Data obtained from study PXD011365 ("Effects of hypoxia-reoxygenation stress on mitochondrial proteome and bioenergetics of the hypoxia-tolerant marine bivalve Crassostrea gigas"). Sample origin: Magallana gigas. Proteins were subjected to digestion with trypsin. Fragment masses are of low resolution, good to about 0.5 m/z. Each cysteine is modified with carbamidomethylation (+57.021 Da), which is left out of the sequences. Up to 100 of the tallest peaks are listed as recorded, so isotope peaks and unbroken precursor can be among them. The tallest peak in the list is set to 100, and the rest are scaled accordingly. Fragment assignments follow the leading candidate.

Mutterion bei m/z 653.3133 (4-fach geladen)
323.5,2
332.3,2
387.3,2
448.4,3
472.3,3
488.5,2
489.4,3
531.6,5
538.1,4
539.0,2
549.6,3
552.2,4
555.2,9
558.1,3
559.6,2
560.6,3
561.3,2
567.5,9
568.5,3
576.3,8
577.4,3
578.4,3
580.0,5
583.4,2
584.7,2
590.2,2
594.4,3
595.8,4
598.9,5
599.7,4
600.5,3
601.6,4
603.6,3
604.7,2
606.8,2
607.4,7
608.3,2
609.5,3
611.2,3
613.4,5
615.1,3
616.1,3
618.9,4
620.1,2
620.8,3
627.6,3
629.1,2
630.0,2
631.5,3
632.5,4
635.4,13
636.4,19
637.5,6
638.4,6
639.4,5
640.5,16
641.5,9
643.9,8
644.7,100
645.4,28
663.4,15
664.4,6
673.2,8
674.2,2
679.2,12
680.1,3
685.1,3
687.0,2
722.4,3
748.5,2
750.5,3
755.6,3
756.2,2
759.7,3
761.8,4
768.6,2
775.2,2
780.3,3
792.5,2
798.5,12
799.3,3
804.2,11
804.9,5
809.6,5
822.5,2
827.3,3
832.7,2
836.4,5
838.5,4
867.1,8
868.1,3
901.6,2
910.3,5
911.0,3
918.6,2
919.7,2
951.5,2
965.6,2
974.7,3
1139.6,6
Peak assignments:
489.4 y4
576.3 y5 +S
663.4 y6 +S
804.2 y22^3
636.4 b12-H2O^2
645.4 b12^2 or y6-H2O
679.2 b19^3 or y19-NH3^3
577.4 y5 M+1
664.4 y6 M+1
Proposed sequence: VTQTEGKDSEDVKVTDSQSSDNIK (0.99)
Modified residues: none | Calculated monoisotopic mass: 2609.2304 Da | Order taken from the database: V1-T2, Q3-Q18, D21-K24